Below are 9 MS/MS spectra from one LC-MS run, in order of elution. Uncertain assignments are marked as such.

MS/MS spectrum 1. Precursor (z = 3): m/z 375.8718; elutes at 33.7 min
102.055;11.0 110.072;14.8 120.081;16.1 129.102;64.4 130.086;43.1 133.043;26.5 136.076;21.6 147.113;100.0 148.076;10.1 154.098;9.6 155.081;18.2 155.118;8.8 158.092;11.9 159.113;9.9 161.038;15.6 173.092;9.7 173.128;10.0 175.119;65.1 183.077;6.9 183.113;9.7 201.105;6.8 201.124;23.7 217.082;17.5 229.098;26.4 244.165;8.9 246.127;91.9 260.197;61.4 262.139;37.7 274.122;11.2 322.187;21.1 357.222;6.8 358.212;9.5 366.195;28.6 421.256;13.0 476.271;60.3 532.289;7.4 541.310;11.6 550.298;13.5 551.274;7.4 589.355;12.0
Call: TAADHQTILR
Confidence: 60%
Other contenders: TAIGKAGYTDK via the M+1 peak, probability 10%; something unlisted, probability 30%
Another sequence also explains some of the peaks.
Explained peaks (top candidate):
102.055;11.0 [none] 110.072;14.8 [imm(H)] 120.081;16.1 [none] 129.102;64.4 [none] 130.086;43.1 [none] 133.043;26.5 [none] 136.076;21.6 [none] 147.113;100.0 [none] 148.076;10.1 [none] 154.098;9.6 [none] 155.081;18.2 [b2-18] 155.118;8.8 [none] 158.092;11.9 [y1-17] 159.113;9.9 [none] 161.038;15.6 [none] 173.092;9.7 [b2] 173.128;10.0 [none] 175.119;65.1 [y1] 183.077;6.9 [none] 183.113;9.7 [none] 201.105;6.8 [none] 201.124;23.7 [none] 217.082;17.5 [none] 229.098;26.4 [none] 244.165;8.9 [none] 246.127;91.9 [none] 260.197;61.4 [none] 262.139;37.7 [none] 274.122;11.2 [none] 322.187;21.1 [none] 357.222;6.8 [none] 358.212;9.5 [none] 366.195;28.6 [none] 421.256;13.0 [none] 476.271;60.3 [none] 532.289;7.4 [none] 541.310;11.6 [none] 550.298;13.5 [none] 551.274;7.4 [none] 589.355;12.0 [none]

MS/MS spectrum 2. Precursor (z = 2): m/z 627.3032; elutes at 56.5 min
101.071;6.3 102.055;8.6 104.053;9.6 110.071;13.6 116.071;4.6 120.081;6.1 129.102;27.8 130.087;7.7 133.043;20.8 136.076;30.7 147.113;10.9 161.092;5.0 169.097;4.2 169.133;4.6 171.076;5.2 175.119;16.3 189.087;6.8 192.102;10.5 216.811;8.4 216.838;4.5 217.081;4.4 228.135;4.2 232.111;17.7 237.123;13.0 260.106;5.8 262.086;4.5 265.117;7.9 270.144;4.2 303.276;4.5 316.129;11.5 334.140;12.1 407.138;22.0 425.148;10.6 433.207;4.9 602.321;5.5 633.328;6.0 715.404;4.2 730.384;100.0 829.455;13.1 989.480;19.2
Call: YTC(cam)VPSNSLGR
Confidence: 99%
Explained peaks:
101.071;6.3 [none] 102.055;8.6 [none] 104.053;9.6 [none] 110.071;13.6 [none] 116.071;4.6 [none] 120.081;6.1 [none] 129.102;27.8 [none] 130.087;7.7 [none] 133.043;20.8 [imm(C(cam))] 136.076;30.7 [imm(Y)] 147.113;10.9 [none] 161.092;5.0 [none] 169.097;4.2 [none] 169.133;4.6 [none] 171.076;5.2 [none] 175.119;16.3 [y1] 189.087;6.8 [none] 192.102;10.5 [none] 216.811;8.4 [none] 216.838;4.5 [none] 217.081;4.4 [none] 228.135;4.2 [none] 232.111;17.7 [int(C(cam)V-28)] 237.123;13.0 [a2] 260.106;5.8 [int(C(cam)V)] 262.086;4.5 [int(TC(cam))] 265.117;7.9 [b2] 270.144;4.2 [none] 303.276;4.5 [none] 316.129;11.5 [none] 334.140;12.1 [none] 407.138;22.0 [b3-18] 425.148;10.6 [b3] 433.207;4.9 [none] 602.321;5.5 [none] 633.328;6.0 [y6] 715.404;4.2 [none] 730.384;100.0 [y7] 829.455;13.1 [y8] 989.480;19.2 [y9]

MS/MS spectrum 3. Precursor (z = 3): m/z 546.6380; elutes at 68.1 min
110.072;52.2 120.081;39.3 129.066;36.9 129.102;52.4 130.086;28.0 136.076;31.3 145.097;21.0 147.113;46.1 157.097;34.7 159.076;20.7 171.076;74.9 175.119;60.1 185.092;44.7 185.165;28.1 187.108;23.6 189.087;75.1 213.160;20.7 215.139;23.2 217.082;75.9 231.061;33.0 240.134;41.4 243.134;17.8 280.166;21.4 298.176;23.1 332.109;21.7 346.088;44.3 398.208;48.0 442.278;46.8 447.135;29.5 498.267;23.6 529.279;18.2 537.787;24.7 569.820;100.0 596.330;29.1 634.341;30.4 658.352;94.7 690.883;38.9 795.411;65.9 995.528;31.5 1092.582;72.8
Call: ASVLEPGRPASAGNALK
Confidence: 90%
Explained peaks:
110.072;52.2 [none] 120.081;39.3 [none] 129.066;36.9 [none] 129.102;52.4 [y1-18] 130.086;28.0 [y1-17] 136.076;31.3 [none] 145.097;21.0 [none] 147.113;46.1 [y1] 157.097;34.7 [none] 159.076;20.7 [b2] 171.076;74.9 [none] 175.119;60.1 [none] 185.092;44.7 [none] 185.165;28.1 [none] 187.108;23.6 [none] 189.087;75.1 [none] 213.160;20.7 [none] 215.139;23.2 [none] 217.082;75.9 [none] 231.061;33.0 [none] 240.134;41.4 [b3-18] 243.134;17.8 [none] 280.166;21.4 [none] 298.176;23.1 [none] 332.109;21.7 [none] 346.088;44.3 [none] 398.208;48.0 [none] 442.278;46.8 [none] 447.135;29.5 [none] 498.267;23.6 [none] 529.279;18.2 [none] 537.787;24.7 [none] 569.820;100.0 [y12^2] 596.330;29.1 [none] 634.341;30.4 [y13^2] 658.352;94.7 [none] 690.883;38.9 [y14^2] 795.411;65.9 [none] 995.528;31.5 [none] 1092.582;72.8 [none]
Likely also present: TDDDVPSLHSEPVAR, 3+, precursor 546.60. Ions: 175.119 = y1, 217.082 = b2, 332.109 = b3, 442.278 = y4, 447.135 = b4, 658.352 = y6, 795.411 = y7, 995.528 = y9, 1092.582 = y10

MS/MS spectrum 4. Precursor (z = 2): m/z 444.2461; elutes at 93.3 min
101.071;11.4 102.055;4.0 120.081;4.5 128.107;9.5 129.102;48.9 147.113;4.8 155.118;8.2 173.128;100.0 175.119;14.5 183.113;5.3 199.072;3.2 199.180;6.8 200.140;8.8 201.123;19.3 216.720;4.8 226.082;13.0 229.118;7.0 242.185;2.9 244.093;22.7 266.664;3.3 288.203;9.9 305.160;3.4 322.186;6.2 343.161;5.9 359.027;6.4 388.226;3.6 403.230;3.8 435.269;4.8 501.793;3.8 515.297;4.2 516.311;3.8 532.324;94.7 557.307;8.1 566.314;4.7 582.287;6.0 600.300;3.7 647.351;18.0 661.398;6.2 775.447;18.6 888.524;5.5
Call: EELLDIR
Confidence: 90%
Explained peaks:
101.071;11.4 [none] 102.055;4.0 [a1] 120.081;4.5 [none] 128.107;9.5 [none] 129.102;48.9 [none] 147.113;4.8 [none] 155.118;8.2 [none] 173.128;100.0 [none] 175.119;14.5 [y1] 183.113;5.3 [none] 199.072;3.2 [none] 199.180;6.8 [none] 200.140;8.8 [none] 201.123;19.3 [none] 216.720;4.8 [none] 226.082;13.0 [none] 229.118;7.0 [none] 242.185;2.9 [none] 244.093;22.7 [none] 266.664;3.3 [none] 288.203;9.9 [y2] 305.160;3.4 [none] 322.186;6.2 [none] 343.161;5.9 [none] 359.027;6.4 [none] 388.226;3.6 [none] 403.230;3.8 [y3] 435.269;4.8 [none] 501.793;3.8 [none] 515.297;4.2 [none] 516.311;3.8 [y4] 532.324;94.7 [none] 557.307;8.1 [none] 566.314;4.7 [none] 582.287;6.0 [b5-18] 600.300;3.7 [none] 647.351;18.0 [none] 661.398;6.2 [none] 775.447;18.6 [none] 888.524;5.5 [none]
Likely also present: TVENIKDPLFR, 3+, precursor 444.58. Ions: 201.123 = b2, 322.186 = y2, 435.269 = y3, 532.324 = y4, 647.351 = y5, 775.447 = y6

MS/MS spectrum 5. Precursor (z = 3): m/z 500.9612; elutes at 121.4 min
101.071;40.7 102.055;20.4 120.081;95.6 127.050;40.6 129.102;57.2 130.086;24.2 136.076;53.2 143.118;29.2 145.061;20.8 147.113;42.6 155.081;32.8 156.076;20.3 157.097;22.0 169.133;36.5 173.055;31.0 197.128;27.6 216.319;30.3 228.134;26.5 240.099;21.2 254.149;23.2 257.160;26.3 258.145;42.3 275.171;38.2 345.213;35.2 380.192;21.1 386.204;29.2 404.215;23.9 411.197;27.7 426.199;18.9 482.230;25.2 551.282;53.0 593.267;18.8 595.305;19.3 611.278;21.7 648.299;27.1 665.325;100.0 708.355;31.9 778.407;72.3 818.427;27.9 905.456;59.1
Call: LEKPVLLSEFPTK
Confidence: 90%
Explained peaks:
101.071;40.7 [none] 102.055;20.4 [imm(E)] 120.081;95.6 [imm(F)] 127.050;40.6 [none] 129.102;57.2 [y1-18] 130.086;24.2 [y1-17] 136.076;53.2 [none] 143.118;29.2 [none] 145.061;20.8 [none] 147.113;42.6 [y1] 155.081;32.8 [none] 156.076;20.3 [none] 157.097;22.0 [none] 169.133;36.5 [none] 173.055;31.0 [none] 197.128;27.6 [none] 216.319;30.3 [none] 228.134;26.5 [none] 240.099;21.2 [none] 254.149;23.2 [none] 257.160;26.3 [none] 258.145;42.3 [none] 275.171;38.2 [b5-18^2] 345.213;35.2 [y3] 380.192;21.1 [none] 386.204;29.2 [none] 404.215;23.9 [none] 411.197;27.7 [none] 426.199;18.9 [none] 482.230;25.2 [none] 551.282;53.0 [none] 593.267;18.8 [none] 595.305;19.3 [none] 611.278;21.7 [none] 648.299;27.1 [none] 665.325;100.0 [none] 708.355;31.9 [y6] 778.407;72.3 [none] 818.427;27.9 [none] 905.456;59.1 [none]
Likely also present: GDGPVQGIINFEQK, 3+, precursor 501.26. Ions: 173.055 = b2, 404.215 = y3, 426.199 = b5, 551.282 = y4, 611.278 = b7, 665.325 = y5, 778.407 = y6

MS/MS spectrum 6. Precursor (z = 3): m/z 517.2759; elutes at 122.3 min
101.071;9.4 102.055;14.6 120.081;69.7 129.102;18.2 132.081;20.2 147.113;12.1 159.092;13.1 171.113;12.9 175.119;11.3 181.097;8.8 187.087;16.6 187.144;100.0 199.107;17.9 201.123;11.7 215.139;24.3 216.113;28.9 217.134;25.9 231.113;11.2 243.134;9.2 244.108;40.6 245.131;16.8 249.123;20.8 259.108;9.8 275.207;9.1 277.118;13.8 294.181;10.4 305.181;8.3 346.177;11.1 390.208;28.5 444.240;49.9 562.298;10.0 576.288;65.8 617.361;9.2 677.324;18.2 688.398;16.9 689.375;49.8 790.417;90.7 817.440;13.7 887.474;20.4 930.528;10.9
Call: TLEFELEALNDKK
Confidence: 99%
Explained peaks:
101.071;9.4 [none] 102.055;14.6 [imm(E)] 120.081;69.7 [imm(F)] 129.102;18.2 [y1-18] 132.081;20.2 [none] 147.113;12.1 [y1] 159.092;13.1 [none] 171.113;12.9 [none] 175.119;11.3 [none] 181.097;8.8 [none] 187.087;16.6 [none] 187.144;100.0 [a2] 199.107;17.9 [none] 201.123;11.7 [none] 215.139;24.3 [b2] 216.113;28.9 [none] 217.134;25.9 [none] 231.113;11.2 [none] 243.134;9.2 [none] 244.108;40.6 [none] 245.131;16.8 [none] 249.123;20.8 [none] 259.108;9.8 [none] 275.207;9.1 [y2] 277.118;13.8 [none] 294.181;10.4 [none] 305.181;8.3 [none] 346.177;11.1 [none] 390.208;28.5 [none] 444.240;49.9 [none] 562.298;10.0 [none] 576.288;65.8 [none] 617.361;9.2 [y5] 677.324;18.2 [none] 688.398;16.9 [y6] 689.375;49.8 [none] 790.417;90.7 [none] 817.440;13.7 [y7] 887.474;20.4 [none] 930.528;10.9 [y8]

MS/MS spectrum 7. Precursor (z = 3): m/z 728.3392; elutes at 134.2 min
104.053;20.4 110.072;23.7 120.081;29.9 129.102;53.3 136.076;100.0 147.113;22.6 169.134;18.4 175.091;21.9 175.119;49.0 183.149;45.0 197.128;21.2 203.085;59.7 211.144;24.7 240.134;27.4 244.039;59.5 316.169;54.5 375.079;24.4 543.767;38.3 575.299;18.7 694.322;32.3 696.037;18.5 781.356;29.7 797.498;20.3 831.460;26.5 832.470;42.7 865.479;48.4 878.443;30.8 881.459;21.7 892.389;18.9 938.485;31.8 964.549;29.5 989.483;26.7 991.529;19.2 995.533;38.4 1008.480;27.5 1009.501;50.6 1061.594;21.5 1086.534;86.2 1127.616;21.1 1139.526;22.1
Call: VYNFC(cam)AQDVPSAQQWVDR
Confidence: 60%
Other contenders: something unlisted, probability 40%
Explained peaks:
104.053;20.4 [none] 110.072;23.7 [none] 120.081;29.9 [imm(F)] 129.102;53.3 [none] 136.076;100.0 [imm(Y)] 147.113;22.6 [none] 169.134;18.4 [none] 175.091;21.9 [none] 175.119;49.0 [y1] 183.149;45.0 [none] 197.128;21.2 [none] 203.085;59.7 [none] 211.144;24.7 [none] 240.134;27.4 [none] 244.039;59.5 [none] 316.169;54.5 [none] 375.079;24.4 [none] 543.767;38.3 [y9^2] 575.299;18.7 [y4] 694.322;32.3 [none] 696.037;18.5 [none] 781.356;29.7 [none] 797.498;20.3 [none] 831.460;26.5 [none] 832.470;42.7 [none] 865.479;48.4 [none] 878.443;30.8 [none] 881.459;21.7 [none] 892.389;18.9 [none] 938.485;31.8 [none] 964.549;29.5 [none] 989.483;26.7 [y8] 991.529;19.2 [none] 995.533;38.4 [none] 1008.480;27.5 [none] 1009.501;50.6 [none] 1061.594;21.5 [none] 1086.534;86.2 [y9] 1127.616;21.1 [none] 1139.526;22.1 [none]
Likely also present: MAIMVQSPMFDGK, 2+, precursor 727.84. Ions: 147.113 = y1, 203.085 = b2, 316.169 = b3, 694.322 = y6, 781.356 = y7, 1008.480 = y9, 1139.526 = y10

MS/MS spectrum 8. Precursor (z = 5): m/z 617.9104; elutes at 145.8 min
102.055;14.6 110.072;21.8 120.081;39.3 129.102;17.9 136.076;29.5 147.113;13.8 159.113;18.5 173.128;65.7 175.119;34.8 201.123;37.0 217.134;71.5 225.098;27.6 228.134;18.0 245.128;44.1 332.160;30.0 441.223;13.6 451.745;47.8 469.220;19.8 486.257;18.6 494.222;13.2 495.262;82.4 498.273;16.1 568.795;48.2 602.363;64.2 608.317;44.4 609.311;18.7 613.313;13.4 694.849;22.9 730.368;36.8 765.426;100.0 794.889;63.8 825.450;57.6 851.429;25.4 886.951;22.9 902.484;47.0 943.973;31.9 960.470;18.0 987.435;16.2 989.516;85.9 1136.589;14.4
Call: VSGDKNEEQVLNAIEAYTEHRPEITSR
Confidence: 90%
Explained peaks:
102.055;14.6 [imm(E)] 110.072;21.8 [imm(H)] 120.081;39.3 [none] 129.102;17.9 [none] 136.076;29.5 [imm(Y)] 147.113;13.8 [none] 159.113;18.5 [a2] 173.128;65.7 [none] 175.119;34.8 [y1] 201.123;37.0 [none] 217.134;71.5 [none] 225.098;27.6 [none] 228.134;18.0 [none] 245.128;44.1 [none] 332.160;30.0 [none] 441.223;13.6 [none] 451.745;47.8 [none] 469.220;19.8 [none] 486.257;18.6 [none] 494.222;13.2 [b9^2] 495.262;82.4 [none] 498.273;16.1 [y8^2] 568.795;48.2 [none] 602.363;64.2 [none] 608.317;44.4 [none] 609.311;18.7 [none] 613.313;13.4 [y10^2] 694.849;22.9 [y11^2] 730.368;36.8 [y12^2] 765.426;100.0 [none] 794.889;63.8 [y13^2] 825.450;57.6 [none] 851.429;25.4 [y14^2] 886.951;22.9 [y15^2] 902.484;47.0 [none] 943.973;31.9 [y16^2] 960.470;18.0 [none] 987.435;16.2 [b9] 989.516;85.9 [none] 1136.589;14.4 [none]

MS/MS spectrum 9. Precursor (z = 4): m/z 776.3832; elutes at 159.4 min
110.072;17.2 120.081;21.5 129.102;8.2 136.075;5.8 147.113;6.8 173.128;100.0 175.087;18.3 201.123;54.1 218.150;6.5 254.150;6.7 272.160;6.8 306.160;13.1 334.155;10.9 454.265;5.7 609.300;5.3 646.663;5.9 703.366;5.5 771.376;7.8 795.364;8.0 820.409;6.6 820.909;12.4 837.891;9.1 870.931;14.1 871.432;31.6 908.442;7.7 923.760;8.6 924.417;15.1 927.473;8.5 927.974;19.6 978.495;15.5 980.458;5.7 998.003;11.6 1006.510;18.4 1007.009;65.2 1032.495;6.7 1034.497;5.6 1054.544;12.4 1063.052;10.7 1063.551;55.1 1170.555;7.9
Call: KMDEYVASLHLPTFDAHLTELTDEQAK
Confidence: 60%
Other contenders: something unlisted, probability 40%
Explained peaks:
110.072;17.2 [imm(H)] 120.081;21.5 [imm(F)] 129.102;8.2 [y1-18] 136.075;5.8 [imm(Y)] 147.113;6.8 [y1] 173.128;100.0 [none] 175.087;18.3 [none] 201.123;54.1 [y2-17] 218.150;6.5 [y2] 254.150;6.7 [int(ASL-18)] 272.160;6.8 [int(ASL)] 306.160;13.1 [none] 334.155;10.9 [none] 454.265;5.7 [none] 609.300;5.3 [none] 646.663;5.9 [none] 703.366;5.5 [none] 771.376;7.8 [none] 795.364;8.0 [none] 820.409;6.6 [none] 820.909;12.4 [none] 837.891;9.1 [none] 870.931;14.1 [none] 871.432;31.6 [none] 908.442;7.7 [y16^2] 923.760;8.6 [none] 924.417;15.1 [b8] 927.473;8.5 [none] 927.974;19.6 [none] 978.495;15.5 [none] 980.458;5.7 [none] 998.003;11.6 [none] 1006.510;18.4 [none] 1007.009;65.2 [none] 1032.495;6.7 [none] 1034.497;5.6 [y9] 1054.544;12.4 [none] 1063.052;10.7 [none] 1063.551;55.1 [none] 1170.555;7.9 [none]

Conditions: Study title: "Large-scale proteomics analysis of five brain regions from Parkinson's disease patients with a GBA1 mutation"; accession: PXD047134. The origin of the sample is Homo sapiens. Conditions of this sample: material: brain tissue; clinical group: idiopathic Parkinson's disease. Proteolysis was carried out with trypsin. Run on Q Exactive HF, fragmented with HCD.